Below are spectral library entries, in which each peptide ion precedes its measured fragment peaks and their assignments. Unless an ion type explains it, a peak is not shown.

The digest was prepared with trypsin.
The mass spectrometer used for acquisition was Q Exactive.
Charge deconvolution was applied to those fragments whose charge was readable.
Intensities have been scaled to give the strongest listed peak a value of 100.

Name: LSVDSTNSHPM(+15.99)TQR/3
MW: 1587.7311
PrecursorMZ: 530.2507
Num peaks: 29
110.071 28 immonium H
158.091 8 y1-NH3
159.112 42 internal-SV-CO
173.127 54 a2
175.117 17 y1
183.112 9 b2-H2O
187.107 17 internal-SV
201.122 34 b2
203.066 7 internal-DS
215.102 9 internal-VD
216.097 8 internal-TN
302.133 11 internal-SVD
393.189 10 y6²⁺
404.224 9 y3
436.703 6 y7²⁺
512.248 8 y9-CH4SO²⁺
544.247 6 y9²⁺
584.311 100 y5-CH4SO
636.267 15 y11-H2O²⁺
648.309 77 y5
721.368 10 y6-CH4SO
738.322 8 y13²⁺
808.394 12 y7-CH4SO
872.392 8 y7
986.429 7 y8
1110.526 25 y10-CH4SO
1174.517 18 y10
1289.539 28 y11
1388.607 18 y12
Confidence in the match: secure, 99%

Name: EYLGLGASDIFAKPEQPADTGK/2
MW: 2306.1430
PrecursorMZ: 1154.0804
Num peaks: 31
120.080 23 immonium F
129.102 28 y1-H2O
130.086 8 y1-NH3
136.076 14 immonium Y
147.113 18 y1
171.113 9 internal-LG
204.134 21 y2
265.117 42 a2
275.103 9 b2-H2O
284.124 12 internal-PAD
293.112 28 b2
305.182 42 y3
355.159 9 internal-PEQ
388.187 27 b3-H2O
420.206 16 y4
445.205 24 b4-H2O
463.218 18 b4
558.288 9 b5-H2O
588.298 100 y6
615.312 13 b6-H2O
638.271 10 internal-PEQPAD
699.329 11 y7-NH3
942.447 98 y9
951.472 7 y19²⁺
1070.540 18 y10
1141.572 14 y11
1145.069 7 precursor-H2O²⁺
1145.558 14 precursor-NH3²⁺
1288.630 14 y12
1401.720 7 y13
1731.845 18 y17
Confidence in the match: secure, 99%